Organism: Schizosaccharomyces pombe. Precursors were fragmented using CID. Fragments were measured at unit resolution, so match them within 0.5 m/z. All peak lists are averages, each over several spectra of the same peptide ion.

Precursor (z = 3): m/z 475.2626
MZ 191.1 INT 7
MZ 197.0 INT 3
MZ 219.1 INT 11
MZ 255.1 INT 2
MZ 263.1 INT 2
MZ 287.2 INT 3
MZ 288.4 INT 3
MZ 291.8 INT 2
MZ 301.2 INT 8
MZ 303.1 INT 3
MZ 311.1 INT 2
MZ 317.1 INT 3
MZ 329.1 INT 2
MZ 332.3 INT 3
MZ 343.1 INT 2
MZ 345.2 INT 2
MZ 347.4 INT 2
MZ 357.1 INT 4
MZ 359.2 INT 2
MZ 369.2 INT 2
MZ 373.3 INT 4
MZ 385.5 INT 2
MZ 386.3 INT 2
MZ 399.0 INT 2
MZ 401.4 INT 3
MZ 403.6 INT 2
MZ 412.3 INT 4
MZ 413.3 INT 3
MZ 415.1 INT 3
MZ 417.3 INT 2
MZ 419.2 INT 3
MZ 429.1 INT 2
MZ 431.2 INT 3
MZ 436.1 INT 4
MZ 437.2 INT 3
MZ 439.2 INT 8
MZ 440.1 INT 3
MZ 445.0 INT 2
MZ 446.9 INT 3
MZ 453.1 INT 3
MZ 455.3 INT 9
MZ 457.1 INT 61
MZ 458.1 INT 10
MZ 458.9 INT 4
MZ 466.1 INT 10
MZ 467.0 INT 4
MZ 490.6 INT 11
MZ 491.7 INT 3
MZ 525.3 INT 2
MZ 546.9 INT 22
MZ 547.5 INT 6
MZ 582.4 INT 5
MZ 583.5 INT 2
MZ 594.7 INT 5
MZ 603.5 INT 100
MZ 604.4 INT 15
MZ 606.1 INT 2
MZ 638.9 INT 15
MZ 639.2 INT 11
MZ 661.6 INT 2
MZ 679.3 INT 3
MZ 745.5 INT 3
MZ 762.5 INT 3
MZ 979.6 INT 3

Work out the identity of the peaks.
- y4, 412.3
- y6, 582.4
- y6++, 291.8
- y7, 745.5
- y7++, 373.3
- y8++, 446.9
- y9, 979.6
- y9++, 490.6
- y10++, 546.9
- y11++, 603.5
- y12++, 638.9
- b2, 219.1
- b3, 332.3
- b6, 679.3
- a2, 191.1
- y6 13C, 583.5

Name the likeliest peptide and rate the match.
1. FALLSFYGIGHAK | secure